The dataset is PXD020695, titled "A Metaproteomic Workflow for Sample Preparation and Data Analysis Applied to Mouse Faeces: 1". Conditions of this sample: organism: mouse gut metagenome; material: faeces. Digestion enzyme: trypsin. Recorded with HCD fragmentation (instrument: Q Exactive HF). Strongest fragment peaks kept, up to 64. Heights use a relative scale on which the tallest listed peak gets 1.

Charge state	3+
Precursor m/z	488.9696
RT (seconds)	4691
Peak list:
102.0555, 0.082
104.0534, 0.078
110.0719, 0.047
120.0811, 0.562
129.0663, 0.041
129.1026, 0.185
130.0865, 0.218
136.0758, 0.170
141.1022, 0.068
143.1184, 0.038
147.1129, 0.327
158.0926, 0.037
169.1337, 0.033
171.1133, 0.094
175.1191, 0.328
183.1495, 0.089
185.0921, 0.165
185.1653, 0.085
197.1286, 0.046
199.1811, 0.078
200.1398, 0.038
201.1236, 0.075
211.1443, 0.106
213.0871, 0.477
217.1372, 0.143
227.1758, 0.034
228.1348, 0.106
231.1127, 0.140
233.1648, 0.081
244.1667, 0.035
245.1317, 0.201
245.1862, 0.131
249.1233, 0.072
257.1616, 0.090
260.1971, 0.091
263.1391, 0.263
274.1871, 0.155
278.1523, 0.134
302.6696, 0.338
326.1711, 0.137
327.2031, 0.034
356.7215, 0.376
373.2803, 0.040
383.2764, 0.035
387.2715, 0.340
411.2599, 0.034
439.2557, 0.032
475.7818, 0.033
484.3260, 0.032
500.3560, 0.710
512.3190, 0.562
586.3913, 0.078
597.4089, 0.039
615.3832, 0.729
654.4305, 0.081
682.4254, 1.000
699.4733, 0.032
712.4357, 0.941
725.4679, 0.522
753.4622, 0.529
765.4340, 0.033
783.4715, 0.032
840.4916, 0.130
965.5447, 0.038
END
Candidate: RLLELGAPDIIVR
Chance of being right: 0.99
Could also be: none
Elemental formula: C66H117N19O18
Mass error: +3.1 ppm
Intensity explained: 65%
Cleavages seen: 10 of 12
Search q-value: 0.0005
Order not shown by the fragments: R1-L3
Labelled peaks:
* 175.1191 = y1
* 274.1871 = y2
* 387.2715 = y3
* 500.3560 = y4
* 615.3832 = y5
* 712.4357 = y6
* 356.7215 = y6^2+
* 783.4715 = y7
* 840.4916 = y8
* 383.2764 = b3
* 512.3190 = b4
* 682.4254 = b6
* 753.4622 = b7
* 965.5447 = b9
* 158.0926 = y1-NH3
* 257.1616 = y2-NH3
* 484.3260 = a4
* 654.4305 = a6
* 725.4679 = a7
* 129.0663 = GA internal
* 143.1184 = LG-CO internal
* 171.1133 = LG internal
* 185.0921 = PD-CO internal
* 199.1811 = LL-CO internal
* 213.0871 = PD internal
* 227.1758 = LL internal
* 326.1711 = PDI internal
* 439.2557 = PDII internal
* 102.0555 = immonium E